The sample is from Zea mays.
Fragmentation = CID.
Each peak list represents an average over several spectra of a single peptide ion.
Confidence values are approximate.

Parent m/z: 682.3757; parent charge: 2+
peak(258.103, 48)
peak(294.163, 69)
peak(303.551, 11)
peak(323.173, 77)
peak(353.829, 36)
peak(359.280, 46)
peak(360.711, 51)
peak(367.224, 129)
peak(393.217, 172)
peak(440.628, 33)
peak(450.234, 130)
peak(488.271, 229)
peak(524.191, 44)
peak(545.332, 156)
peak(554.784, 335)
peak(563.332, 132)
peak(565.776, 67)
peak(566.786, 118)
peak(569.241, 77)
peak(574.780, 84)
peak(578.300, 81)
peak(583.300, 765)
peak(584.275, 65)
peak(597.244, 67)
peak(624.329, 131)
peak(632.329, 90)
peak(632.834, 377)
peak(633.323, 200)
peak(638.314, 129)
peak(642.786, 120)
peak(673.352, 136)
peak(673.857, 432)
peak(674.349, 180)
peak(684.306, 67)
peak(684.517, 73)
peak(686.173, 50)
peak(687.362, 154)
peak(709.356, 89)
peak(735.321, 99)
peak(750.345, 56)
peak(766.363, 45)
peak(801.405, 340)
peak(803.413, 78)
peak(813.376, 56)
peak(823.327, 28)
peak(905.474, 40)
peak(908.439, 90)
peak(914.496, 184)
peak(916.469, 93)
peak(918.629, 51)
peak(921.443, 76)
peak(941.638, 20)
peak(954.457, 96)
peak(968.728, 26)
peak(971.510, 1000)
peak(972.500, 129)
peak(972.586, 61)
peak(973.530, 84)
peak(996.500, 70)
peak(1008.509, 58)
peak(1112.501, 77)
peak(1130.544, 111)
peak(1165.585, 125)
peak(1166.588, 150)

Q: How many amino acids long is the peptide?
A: Number of residues: 13.

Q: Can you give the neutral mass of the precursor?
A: A neutral mass of 1362.737 Da follows from (m/z − 1.00728) × 2.

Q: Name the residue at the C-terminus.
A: That is arginine (R).

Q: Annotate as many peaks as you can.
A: 258.103: int(QE) | 393.217: b4 | 450.234: b5 | 488.271: y4 | 554.784: y10^2 | 563.332: b6 | 574.780: y11-NH3^2 | 583.300: y11^2 | 624.329: y12-NH3^2 | 632.834: y12^2 | 673.352: p-H2O^2 | 673.857: p-NH3^2 | 674.349: p-NH3^2 M+1 | 687.362: y6 | 801.405: y7 | 914.496: y8 | 954.457: y9-NH3 | 971.510: y9 | 972.500: y9 M+1 | 1165.585: y11 | 1166.588: y11 M+1

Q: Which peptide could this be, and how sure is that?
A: VVGHGLNAQELAR
Conf.: near certain, 99%